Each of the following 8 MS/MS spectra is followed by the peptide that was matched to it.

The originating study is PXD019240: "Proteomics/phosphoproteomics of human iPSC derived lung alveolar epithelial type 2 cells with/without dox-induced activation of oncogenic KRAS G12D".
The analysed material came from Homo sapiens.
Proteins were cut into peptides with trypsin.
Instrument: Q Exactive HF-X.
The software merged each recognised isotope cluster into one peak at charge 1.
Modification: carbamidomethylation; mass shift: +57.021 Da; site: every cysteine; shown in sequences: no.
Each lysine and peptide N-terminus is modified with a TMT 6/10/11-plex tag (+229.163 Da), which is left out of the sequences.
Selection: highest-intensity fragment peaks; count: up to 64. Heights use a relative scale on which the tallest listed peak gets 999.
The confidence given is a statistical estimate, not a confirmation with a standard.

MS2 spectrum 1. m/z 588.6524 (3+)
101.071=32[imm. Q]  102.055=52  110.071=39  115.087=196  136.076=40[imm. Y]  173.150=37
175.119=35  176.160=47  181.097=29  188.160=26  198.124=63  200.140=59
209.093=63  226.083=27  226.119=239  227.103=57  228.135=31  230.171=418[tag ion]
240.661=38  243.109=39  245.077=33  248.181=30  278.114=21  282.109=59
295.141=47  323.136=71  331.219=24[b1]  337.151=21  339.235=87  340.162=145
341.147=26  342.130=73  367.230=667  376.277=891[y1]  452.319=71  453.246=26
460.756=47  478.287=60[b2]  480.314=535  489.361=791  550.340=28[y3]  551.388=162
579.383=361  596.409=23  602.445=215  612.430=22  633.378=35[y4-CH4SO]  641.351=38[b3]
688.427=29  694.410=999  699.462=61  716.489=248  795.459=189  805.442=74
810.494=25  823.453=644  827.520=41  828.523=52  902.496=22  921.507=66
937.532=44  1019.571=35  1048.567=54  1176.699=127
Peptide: TFYNQAIM(ox)SSK (prob. 85%)
Intensity explained: 18%; Bond coverage: 5 of 10; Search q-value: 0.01; Observed mass: 1762.935 Da

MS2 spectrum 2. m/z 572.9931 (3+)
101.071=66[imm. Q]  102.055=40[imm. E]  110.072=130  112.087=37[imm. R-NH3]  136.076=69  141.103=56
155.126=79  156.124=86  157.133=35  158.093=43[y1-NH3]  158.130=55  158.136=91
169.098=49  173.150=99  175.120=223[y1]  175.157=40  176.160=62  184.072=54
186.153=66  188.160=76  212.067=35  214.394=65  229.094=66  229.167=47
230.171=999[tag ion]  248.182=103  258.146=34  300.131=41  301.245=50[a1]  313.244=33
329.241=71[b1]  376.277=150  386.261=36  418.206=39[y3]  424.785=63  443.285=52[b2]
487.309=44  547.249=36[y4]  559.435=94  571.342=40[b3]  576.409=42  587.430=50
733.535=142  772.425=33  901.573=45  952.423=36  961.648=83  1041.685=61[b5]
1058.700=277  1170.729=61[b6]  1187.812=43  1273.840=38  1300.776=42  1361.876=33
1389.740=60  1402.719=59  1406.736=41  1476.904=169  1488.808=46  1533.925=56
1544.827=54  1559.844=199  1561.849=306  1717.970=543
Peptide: VNQLKEENER (prob. 90%)
Intensity explained: 30%; Bond coverage: 7 of 9; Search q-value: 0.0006; Observed mass: 1715.957 Da

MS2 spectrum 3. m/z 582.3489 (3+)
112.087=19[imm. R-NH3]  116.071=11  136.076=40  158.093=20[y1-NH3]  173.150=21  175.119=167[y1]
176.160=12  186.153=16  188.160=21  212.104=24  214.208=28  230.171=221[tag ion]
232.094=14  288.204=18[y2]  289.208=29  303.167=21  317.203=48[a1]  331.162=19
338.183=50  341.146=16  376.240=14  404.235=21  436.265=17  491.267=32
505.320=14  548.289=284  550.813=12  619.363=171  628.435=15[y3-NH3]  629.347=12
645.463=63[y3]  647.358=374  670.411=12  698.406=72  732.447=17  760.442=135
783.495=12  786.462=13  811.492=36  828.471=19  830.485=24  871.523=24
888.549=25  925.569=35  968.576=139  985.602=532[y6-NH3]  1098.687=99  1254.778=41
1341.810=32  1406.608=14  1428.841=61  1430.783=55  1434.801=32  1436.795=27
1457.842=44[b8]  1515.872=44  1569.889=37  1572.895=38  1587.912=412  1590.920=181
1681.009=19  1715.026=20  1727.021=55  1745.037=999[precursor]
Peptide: DLREEVEKLR (prob. 90%)
Intensity explained: 42%; Bond coverage: 3 of 9; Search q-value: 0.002; Observed mass: 1744.025 Da

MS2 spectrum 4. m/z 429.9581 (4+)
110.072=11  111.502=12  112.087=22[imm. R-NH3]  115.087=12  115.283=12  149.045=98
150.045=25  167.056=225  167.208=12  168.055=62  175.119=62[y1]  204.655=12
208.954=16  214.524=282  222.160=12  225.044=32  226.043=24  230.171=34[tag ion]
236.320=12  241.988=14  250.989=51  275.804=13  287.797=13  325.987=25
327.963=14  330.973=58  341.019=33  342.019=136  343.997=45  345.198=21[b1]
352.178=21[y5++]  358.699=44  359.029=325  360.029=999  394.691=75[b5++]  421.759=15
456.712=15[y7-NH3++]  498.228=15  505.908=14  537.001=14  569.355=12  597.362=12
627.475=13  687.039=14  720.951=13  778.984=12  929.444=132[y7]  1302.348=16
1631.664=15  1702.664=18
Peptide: DGDRDPERDQER (prob. 90%)
Intensity explained: 12%; Bond coverage: 4 of 11; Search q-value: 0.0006; Observed mass: 1715.803 Da

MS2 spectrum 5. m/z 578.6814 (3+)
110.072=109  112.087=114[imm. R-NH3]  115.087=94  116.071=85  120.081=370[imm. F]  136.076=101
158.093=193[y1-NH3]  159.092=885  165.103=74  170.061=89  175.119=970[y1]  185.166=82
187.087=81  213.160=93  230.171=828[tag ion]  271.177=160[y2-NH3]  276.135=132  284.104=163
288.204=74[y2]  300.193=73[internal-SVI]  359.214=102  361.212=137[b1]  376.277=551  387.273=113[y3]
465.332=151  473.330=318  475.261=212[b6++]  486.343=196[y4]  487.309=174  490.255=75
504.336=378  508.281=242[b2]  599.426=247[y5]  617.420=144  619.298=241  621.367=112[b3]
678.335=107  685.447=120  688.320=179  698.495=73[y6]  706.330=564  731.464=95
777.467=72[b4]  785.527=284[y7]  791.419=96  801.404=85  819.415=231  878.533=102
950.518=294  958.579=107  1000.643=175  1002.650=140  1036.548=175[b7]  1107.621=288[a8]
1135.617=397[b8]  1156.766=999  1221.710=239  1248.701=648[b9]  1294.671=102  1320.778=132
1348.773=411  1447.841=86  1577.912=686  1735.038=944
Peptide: MFLRGDSVIVVLR (prob. 99%)
Intensity explained: 37%; Bond coverage: 11 of 12; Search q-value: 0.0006; Observed mass: 1733.022 Da

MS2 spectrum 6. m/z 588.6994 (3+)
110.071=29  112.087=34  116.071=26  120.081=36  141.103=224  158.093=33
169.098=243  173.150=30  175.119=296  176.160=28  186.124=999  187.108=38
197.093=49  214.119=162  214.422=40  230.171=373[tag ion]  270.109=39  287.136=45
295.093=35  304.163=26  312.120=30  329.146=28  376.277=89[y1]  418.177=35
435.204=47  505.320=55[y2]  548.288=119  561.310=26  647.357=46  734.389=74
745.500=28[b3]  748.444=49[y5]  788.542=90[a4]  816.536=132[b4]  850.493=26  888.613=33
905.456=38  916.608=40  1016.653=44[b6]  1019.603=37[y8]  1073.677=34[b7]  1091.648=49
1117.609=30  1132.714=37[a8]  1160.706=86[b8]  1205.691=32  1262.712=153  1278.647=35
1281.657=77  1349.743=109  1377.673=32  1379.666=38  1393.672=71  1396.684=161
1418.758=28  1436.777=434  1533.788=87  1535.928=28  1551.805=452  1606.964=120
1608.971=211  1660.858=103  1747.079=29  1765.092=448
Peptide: TKGAVTGSVEK (prob. 90%)
Intensity explained: 16%; Bond coverage: 7 of 10; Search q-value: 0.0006; Observed mass: 1763.076 Da

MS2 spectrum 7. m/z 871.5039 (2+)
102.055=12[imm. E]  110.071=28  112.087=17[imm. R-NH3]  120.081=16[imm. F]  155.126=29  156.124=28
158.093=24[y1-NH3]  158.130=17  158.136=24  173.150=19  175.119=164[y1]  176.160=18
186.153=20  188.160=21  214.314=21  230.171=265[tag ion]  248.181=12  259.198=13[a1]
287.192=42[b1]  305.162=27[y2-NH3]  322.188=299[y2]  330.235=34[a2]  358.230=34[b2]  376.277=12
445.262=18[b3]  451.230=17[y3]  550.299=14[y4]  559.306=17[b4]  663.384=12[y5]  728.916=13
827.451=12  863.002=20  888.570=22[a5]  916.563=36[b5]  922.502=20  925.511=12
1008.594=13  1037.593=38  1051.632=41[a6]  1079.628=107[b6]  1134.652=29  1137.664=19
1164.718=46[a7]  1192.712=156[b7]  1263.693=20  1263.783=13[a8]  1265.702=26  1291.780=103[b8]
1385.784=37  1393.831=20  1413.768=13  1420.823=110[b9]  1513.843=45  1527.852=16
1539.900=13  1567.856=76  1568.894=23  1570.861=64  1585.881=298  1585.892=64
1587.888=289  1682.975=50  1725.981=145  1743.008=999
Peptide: GASNKYLVEFR (prob. 99%)
Intensity explained: 39%; Bond coverage: 10 of 10; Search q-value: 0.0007; Observed mass: 1740.993 Da

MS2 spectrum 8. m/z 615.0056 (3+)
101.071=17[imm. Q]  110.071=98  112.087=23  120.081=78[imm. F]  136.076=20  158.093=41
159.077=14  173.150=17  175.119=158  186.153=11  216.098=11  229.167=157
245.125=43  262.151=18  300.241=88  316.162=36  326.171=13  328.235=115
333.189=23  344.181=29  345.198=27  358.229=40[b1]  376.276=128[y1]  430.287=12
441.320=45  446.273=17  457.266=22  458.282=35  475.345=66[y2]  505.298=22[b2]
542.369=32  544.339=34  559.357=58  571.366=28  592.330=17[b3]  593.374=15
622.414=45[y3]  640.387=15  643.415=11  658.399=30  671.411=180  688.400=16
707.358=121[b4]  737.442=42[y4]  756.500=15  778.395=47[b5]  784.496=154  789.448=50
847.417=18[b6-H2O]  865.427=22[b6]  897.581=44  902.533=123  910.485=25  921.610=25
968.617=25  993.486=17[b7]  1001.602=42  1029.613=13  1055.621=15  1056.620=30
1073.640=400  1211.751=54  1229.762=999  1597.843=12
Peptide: QFSDASQLDFVK (prob. 99%)
Intensity explained: 16%; Bond coverage: 11 of 11; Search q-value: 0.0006; Observed mass: 1841.995 Da